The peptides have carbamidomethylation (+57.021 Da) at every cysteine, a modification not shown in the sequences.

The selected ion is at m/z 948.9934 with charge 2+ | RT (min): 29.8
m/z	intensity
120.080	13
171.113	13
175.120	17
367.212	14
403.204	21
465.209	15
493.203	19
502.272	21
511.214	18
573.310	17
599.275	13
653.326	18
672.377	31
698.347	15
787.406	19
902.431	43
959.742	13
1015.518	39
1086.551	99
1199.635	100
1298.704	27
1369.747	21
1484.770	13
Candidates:
- GLNGADAVLALDDVAVNNR (high)
Modified residues: none; Theoretical neutral mass: 1895.9701 Da; Intensity explained: 85%; Bonds covered: 14 of 18; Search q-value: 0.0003; Residues the ladder does not order: G1-L2, N3-A5
Peaks accounted for:
y1: 175.120
y3: 403.204
y4: 502.272
y5: 573.310
y6: 672.377
y7: 787.406
y8: 902.431
y9: 1015.518
y10: 1086.551
y11: 1199.635
y12: 1298.704
y13: 1369.747
y14: 1484.770
b2: 171.113
b7: 599.275
b8: 698.347
b6-NH3: 511.214

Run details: Recorded for this sample: material: biological traces on historical clothing; extract: SDS-PAGE single band, trypsin digest. Digestion: trypsin. The instrument was Orbitrap Astral.